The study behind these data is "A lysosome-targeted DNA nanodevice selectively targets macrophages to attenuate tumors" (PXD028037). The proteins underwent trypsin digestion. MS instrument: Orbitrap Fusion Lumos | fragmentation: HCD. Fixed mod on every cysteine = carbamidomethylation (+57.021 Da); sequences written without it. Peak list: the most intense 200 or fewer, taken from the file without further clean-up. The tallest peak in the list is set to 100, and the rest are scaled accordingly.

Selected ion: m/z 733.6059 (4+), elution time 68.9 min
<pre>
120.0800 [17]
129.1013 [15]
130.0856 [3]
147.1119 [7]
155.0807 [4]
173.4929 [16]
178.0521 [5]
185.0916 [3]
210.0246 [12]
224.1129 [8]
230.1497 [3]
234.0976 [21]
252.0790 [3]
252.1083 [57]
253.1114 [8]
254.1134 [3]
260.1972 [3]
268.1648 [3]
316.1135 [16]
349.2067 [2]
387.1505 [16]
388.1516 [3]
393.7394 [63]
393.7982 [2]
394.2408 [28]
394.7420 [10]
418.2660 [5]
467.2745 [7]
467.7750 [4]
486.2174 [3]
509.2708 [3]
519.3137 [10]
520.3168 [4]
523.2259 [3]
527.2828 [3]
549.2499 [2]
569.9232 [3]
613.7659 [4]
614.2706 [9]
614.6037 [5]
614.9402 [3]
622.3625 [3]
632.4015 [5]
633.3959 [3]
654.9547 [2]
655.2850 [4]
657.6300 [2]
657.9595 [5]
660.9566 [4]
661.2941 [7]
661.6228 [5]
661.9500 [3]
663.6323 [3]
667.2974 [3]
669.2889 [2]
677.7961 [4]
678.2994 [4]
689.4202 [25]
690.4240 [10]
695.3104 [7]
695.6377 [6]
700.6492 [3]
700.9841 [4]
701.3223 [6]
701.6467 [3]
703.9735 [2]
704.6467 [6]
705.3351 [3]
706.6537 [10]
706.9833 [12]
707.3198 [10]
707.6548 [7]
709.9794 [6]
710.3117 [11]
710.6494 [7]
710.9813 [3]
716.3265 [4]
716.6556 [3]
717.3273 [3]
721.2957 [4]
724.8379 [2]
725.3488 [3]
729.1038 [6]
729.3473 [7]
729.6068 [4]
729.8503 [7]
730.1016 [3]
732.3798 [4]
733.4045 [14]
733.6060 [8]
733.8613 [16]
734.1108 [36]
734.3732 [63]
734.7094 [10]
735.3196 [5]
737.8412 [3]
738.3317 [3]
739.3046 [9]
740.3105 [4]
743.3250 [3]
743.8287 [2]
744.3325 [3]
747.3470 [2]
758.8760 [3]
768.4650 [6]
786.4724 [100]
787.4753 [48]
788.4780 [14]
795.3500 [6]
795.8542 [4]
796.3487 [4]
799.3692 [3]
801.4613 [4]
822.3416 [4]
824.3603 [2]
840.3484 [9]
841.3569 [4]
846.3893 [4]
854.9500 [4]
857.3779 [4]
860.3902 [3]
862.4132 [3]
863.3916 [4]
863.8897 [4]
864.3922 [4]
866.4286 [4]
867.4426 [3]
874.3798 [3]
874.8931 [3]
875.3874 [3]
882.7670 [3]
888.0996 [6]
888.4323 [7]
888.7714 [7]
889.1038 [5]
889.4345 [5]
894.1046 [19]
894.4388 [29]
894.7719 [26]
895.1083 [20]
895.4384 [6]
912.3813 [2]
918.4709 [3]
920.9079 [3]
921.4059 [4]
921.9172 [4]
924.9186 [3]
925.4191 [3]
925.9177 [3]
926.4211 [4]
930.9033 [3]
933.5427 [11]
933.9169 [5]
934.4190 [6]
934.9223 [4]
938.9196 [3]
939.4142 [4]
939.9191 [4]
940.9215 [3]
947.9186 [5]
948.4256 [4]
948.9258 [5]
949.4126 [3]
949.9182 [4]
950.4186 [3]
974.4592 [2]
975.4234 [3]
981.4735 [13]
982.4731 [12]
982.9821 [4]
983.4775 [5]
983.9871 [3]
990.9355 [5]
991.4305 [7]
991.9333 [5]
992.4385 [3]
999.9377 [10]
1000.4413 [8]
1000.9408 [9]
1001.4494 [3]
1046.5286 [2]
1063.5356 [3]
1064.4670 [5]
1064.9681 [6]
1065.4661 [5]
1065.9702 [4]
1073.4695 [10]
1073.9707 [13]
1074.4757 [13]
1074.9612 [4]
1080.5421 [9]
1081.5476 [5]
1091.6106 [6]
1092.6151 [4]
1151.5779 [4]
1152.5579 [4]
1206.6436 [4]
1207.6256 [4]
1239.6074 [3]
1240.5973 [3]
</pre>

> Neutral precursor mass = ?
It comes to 2930.394 Da, via (m/z − 1.00728) × 4.

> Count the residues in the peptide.
Residues: 28.

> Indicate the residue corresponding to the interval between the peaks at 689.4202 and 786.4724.
Observed difference: 97.0522. Matching residue: proline (P). Residue mass: 97.0528.

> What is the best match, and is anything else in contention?
GGHPSSSETKEEQNKEDGTFPGLTGTLK
Certainty: very strong, 99%
Alternatives: none

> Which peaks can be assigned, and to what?
120.0800 = imm(F), 129.1013 = y1-H2O, 130.0856 = y1-NH3, 147.1119 = y1, 155.0807 = int PG, 185.0916 = int PS, 224.1129 = a3, 230.1497 = int TK, 234.0976 = b3-H2O, 252.1083 = b3, 253.1114 = b3 M+1, 254.1134 = b3 M+2, 260.1972 = y2, 268.1648 = int PGL, 387.1505 = int EEQ, 388.1516 = int EEQ M+1, 393.7394 = y8 2+, 394.2408 = y8 2+ M+1, 394.7420 = y8 2+ M+2, 418.2660 = y4, 467.2745 = y9 2+, 467.7750 = y9 2+ M+1, 519.3137 = y5, 520.3168 = y5 M+1, 523.2259 = b6, 527.2828 = int PGLTGT, 549.2499 = b11 2+, 613.7659 = b12 2+, 614.2706 = b17 3+, 614.6037 = b17 3+ M+1, 614.9402 = b17 3+ M+2, 632.4015 = y6, 669.2889 = b13-NH3 2+, 677.7961 = b13 2+, 678.2994 = b13 2+ M+1, 689.4202 = y7, 690.4240 = y7 M+1, 721.2957 = b8-H2O, 729.1038 = parent-H2O 4+, 729.3473 = parent-NH3 4+, 733.6060 = parent 4+, 733.8613 = parent 4+ M+1, 734.1108 = parent 4+ M+2, 739.3046 = b8, 740.3105 = b8 M+1, 768.4650 = y8-H2O, 786.4724 = y8, 787.4753 = y8 M+1, 788.4780 = y8 M+2, 822.3416 = b9-H2O, 840.3484 = b9, 841.3569 = b9 M+1, 863.3916 = b16 2+, 863.8897 = b16 2+ M+1, 864.3922 = b16 2+ M+2, 894.1046 = y25 3+, 894.4388 = y25 3+ M+1, 894.7719 = y25 3+ M+2, 895.1083 = y25 3+ M+3, 912.3813 = b17-NH3 2+, 920.9079 = b17 2+, 921.4059 = b17 2+ M+1, 933.5427 = y9, 949.4126 = b18 2+, 949.9182 = b18 2+ M+1, 950.4186 = b18 2+ M+2, 990.9355 = b19-H2O 2+, 991.4305 = b19-NH3 2+, 991.9333 = b19-NH3 2+ M+1, 992.4385 = b19-NH3 2+ M+2, 999.9377 = b19 2+, 1000.4413 = b19 2+ M+1, 1000.9408 = b19 2+ M+2, 1001.4494 = b19 2+ M+3, 1046.5286 = y19 2+, 1064.4670 = b20-H2O 2+, 1064.9681 = b20-H2O 2+ M+1, 1065.4661 = b20-H2O 2+ M+2, 1065.9702 = b20-H2O 2+ M+3, 1073.4695 = b20 2+, 1073.9707 = b20 2+ M+1, 1074.4757 = b20 2+ M+2, 1091.6106 = y11, 1092.6151 = y11 M+1, 1206.6436 = y12, 1239.6074 = y23-H2O 2+

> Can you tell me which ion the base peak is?
The m/z 786.4724 peak is y8, meaning the last 8 residues (PGLTGTLK), charge 1+.

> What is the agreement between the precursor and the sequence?
The theoretical m/z is 733.6046, which gives an error of +1.7 ppm.

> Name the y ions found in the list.
y1, y2, y4, y5, y6, y7, y8, y9, y11, y12, y19 and y25.